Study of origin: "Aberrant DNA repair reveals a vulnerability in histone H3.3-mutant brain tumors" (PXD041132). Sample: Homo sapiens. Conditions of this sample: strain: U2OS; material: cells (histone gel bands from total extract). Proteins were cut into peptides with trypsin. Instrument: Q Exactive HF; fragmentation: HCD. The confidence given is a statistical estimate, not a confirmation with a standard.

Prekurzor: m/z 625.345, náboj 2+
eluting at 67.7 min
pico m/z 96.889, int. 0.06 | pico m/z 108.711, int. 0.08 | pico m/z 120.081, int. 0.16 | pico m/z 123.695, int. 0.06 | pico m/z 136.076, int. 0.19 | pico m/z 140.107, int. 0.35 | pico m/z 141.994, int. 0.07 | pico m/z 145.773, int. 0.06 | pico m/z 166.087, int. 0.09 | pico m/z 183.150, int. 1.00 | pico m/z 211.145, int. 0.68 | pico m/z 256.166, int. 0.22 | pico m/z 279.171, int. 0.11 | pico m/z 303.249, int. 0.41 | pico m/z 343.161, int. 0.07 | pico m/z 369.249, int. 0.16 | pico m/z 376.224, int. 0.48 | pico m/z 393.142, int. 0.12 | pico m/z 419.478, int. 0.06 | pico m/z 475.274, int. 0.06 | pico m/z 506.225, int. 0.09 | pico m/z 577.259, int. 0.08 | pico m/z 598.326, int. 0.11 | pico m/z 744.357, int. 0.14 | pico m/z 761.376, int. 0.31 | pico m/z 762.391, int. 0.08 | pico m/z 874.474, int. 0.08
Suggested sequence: AK(+56.03)IDNYIPIF (0.90)
Bond coverage: 7 of 9
Precursor neutral mass: 1248.675 Da
Peak labels:
- 120.081: imm(F)
- 136.076: imm(Y)
- 166.087: y1
- 256.166: b2
- 279.171: y2
- 343.161: int IDN
- 369.249: b3
- 376.224: y3
- 393.142: int DNY
- 506.225: int IDNY
- 598.326: b5
- 744.357: b6-17
- 761.376: b6
- 874.474: b7